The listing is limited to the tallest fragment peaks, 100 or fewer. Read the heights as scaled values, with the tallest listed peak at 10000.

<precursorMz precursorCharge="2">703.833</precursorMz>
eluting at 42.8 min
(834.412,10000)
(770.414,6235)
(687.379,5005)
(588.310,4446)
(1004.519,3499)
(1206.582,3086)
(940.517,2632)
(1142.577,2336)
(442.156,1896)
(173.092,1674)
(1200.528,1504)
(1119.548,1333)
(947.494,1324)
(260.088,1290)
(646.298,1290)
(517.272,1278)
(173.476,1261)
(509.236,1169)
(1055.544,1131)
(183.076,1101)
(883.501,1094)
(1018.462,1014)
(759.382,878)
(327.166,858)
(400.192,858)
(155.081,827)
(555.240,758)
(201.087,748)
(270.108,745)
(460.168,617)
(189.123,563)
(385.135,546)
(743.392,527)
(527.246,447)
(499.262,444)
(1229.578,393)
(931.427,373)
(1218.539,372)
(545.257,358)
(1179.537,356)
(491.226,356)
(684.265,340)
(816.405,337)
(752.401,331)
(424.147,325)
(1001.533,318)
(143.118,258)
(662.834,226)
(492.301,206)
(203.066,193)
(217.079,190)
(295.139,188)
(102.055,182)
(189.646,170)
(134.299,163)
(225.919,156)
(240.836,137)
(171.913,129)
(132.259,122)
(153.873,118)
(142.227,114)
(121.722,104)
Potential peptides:
#1 EASDGIM[+15.9949]VARGDLG, probability 0.99
Mods: oxidation on M7
Molecular formula: C56H95N17O23S
Calculated mass: 1405.6507 Da
Explained intensity: 81%
Species: Homo sapiens
Observed mass: 1405.651 Da
Order taken from the database: E1-A2, R10-D12, L13-G14
Assignments: 102.055 is a1, 173.092 is a2, 183.076 is b2-H2O, 189.123 is y2, 201.087 is b2, 203.066 is internal-SD, 260.088 is internal-SDG, 270.108 is b3-H2O, 385.135 is b4-H2O, 400.192 is internal-ARGD, 442.156 is b5-H2O, 460.168 is b5, 499.262 is y5-H2O, 517.272 is y5, 555.240 is b6-H2O, 588.310 is y6, 687.379 is y7, 770.414 is y8-CH4SO, 816.405 is y8-H2O, 834.412 is y8, 883.501 is y9-CH4SO, 940.517 is y10-CH4SO, 947.494 is y9, 1004.519 is y10, 1055.544 is y11-CH4SO, 1119.548 is y11, 1142.577 is y12-CH4SO, 1200.528 is b12-H2O, 1206.582 is y12, 1218.539 is b12

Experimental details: organism=Homo sapiens. Sample details: material: B lymphoblastoid cells (EBV-transformed), HLA-DQ8 immunopurified peptides; extract: anti-HLA-DQ immunoaffinity, acid elution. Protease digestion: not performed. Acquisition was done on Orbitrap Fusion.